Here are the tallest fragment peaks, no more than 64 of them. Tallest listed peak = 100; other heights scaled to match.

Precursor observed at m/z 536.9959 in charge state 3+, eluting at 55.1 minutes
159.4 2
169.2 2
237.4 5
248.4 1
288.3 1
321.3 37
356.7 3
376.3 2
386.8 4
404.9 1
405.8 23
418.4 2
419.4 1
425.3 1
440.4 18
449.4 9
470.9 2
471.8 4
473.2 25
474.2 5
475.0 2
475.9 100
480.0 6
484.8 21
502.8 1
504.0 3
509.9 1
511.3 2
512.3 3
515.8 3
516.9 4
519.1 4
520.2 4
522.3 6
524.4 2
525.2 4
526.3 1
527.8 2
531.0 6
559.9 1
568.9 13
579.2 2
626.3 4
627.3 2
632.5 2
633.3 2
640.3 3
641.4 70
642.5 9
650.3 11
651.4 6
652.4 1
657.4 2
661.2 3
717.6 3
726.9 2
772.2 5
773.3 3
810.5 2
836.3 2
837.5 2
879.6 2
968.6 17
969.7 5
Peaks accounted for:
376.3: y1 +K[+229.1629]
473.2: y2 +P
237.4: y2(2+)
641.4: y4 +PA
321.3: y4(2+)
356.7: y5(2+) +A
640.3: b4
405.8: b5(2+) +K[+42.0106]
449.4: b6(2+) +S
968.6: b7 +A
484.8: b7(2+)
440.4: b6-H2O(2+)
475.9: b7-H2O(2+)
474.2: y2 13C
642.5: y4 13C
Suggested sequence: [+229.1629]-PELAK[+42.0106]SAPAPK[+229.1629]
Certainty: very strong
Intensity explained: 70%
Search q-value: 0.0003
Observed mass: 1607.966 Da
Order taken from the database: P1-A4, P8-A9

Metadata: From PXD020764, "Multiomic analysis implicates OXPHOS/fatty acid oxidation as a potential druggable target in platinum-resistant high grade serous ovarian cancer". Sample origin: Homo sapiens. Paired high grade serous ovarian cancer cell lines taken from three patients before and after acquiring platinum resistance were treated with carboplatin (8 and 24 hours) or vehicle, in biological triplicate, and profiled by multiomics to find pathways linked to resistance. These runs are the acetylome of the cell lines, multiplexed as six TMT-10plex groups, each with a pooled bridge channel. Experimental condition: material: cells; health: high grade serous ovarian cancer; extract: acetyl-lysine peptide enrichment (acetylome); multiplexed conditions: cell line pairs (platinum-sensitive and resistant), carboplatin 8 h, 24 h or vehicle, plus bridge channel. Digestion enzyme: trypsin. The instrument was Orbitrap Fusion, and the fragmentation method was CID. MS2 resolution: low (0.5 m/z tolerance).